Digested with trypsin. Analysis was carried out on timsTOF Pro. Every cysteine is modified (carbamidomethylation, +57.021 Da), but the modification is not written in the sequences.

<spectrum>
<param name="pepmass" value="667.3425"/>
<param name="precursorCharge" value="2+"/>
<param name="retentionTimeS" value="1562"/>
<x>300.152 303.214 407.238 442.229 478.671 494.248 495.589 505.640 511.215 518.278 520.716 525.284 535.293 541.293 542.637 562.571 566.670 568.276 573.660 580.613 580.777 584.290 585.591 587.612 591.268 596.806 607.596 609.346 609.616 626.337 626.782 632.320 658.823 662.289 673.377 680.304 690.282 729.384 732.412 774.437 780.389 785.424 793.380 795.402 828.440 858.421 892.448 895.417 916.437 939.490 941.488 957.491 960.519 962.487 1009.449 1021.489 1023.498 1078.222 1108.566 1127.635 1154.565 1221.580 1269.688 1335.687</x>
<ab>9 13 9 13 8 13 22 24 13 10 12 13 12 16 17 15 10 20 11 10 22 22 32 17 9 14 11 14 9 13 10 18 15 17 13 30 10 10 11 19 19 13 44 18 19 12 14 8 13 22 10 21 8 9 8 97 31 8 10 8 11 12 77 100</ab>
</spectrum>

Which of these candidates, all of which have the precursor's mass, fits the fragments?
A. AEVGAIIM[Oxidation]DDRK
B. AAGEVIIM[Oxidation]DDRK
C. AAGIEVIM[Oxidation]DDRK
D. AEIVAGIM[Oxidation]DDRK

Option C. Matching the b and y ions to the spectrum gives 6 for A, 5 for B, 8 for C and 5 for D.

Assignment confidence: 99%
What each peak is:
m/z 303.214: y2
m/z 680.304: y5
m/z 793.380: y6
m/z 892.448: y7
m/z 1021.489: y8
m/z 442.229: b5
m/z 541.293: b6
m/z 916.437: b9
m/z 662.289: y5-H2O
m/z 729.384: y6-CH4SO
m/z 957.491: y8-CH4SO
m/z 658.823: parent-NH3^2
m/z 300.152: GIE internal